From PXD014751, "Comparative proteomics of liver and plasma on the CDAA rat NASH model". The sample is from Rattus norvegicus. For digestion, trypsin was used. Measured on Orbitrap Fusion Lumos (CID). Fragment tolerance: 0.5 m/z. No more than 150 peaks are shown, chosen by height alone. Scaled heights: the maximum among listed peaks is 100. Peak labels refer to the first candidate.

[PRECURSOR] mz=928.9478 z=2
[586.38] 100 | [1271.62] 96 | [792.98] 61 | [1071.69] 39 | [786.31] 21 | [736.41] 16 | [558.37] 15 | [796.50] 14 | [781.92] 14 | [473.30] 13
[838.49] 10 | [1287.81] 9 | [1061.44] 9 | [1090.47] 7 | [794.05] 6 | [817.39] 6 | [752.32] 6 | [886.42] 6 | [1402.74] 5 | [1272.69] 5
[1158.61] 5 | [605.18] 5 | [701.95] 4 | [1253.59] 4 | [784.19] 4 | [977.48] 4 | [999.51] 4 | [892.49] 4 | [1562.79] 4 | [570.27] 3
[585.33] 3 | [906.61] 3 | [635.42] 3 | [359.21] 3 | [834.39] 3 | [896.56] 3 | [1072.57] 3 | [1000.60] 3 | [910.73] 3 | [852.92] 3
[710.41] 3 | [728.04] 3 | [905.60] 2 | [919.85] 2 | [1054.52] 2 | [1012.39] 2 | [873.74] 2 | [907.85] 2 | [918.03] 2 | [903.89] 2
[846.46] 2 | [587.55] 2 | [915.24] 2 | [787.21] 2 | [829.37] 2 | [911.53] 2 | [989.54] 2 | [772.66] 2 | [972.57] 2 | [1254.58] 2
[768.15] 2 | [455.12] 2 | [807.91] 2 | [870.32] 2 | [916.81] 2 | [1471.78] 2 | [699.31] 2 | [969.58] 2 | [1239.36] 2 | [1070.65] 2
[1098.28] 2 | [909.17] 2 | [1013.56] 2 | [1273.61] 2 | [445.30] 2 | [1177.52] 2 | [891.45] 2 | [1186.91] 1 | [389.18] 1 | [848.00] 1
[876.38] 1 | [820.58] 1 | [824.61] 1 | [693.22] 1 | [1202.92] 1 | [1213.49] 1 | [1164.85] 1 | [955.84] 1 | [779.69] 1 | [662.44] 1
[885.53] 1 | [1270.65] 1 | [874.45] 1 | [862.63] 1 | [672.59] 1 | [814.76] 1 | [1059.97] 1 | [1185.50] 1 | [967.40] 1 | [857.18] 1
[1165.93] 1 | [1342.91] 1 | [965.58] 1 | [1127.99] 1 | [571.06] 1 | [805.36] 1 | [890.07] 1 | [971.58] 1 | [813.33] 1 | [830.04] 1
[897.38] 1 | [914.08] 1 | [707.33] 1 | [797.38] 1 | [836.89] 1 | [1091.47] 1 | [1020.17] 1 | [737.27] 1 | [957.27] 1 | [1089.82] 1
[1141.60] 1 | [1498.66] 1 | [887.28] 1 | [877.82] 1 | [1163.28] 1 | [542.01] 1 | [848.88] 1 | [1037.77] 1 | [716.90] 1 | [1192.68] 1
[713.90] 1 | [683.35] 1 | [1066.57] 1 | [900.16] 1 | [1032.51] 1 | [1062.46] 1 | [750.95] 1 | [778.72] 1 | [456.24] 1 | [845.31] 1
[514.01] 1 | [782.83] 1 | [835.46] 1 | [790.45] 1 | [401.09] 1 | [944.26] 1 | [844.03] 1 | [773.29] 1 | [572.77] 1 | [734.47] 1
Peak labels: b1 359.21 | b2 473.30 | a3 558.37 | y4 570.27 | b3 586.38 | b3 M+1 587.55 | y6 786.31 | y6 M+1 787.21 | b5 796.50 | b5 M+1 797.38 | a6 896.56 | b6-H2O 906.61 | b7-NH3 1054.52 | y8 1061.44 | y8 M+1 1062.46 | b7 1071.69 | b7 M+1 1072.57 | b8 1158.61 | y10-H2O 1253.59 | y10 1271.62 | y10 M+1 1272.69 | b9 1287.81 | b10 1402.74 | b11 1562.79
Rank 1: (+229.16)-ENIPLQFSEDC(+57.02)LY - confident, 99%
Mods: a TMT 6/10/11-plex tag on the N-terminus and carbamidomethylation on C11
Calculated monoisotopic mass: 1855.8865 Da
Precursor mass error: -2.9 ppm
Matched intensity: 53%
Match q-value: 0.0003
Precursor neutral mass: 1855.881 Da
Residues the ladder does not order: P4-L5, Q6-F7, L12-Y13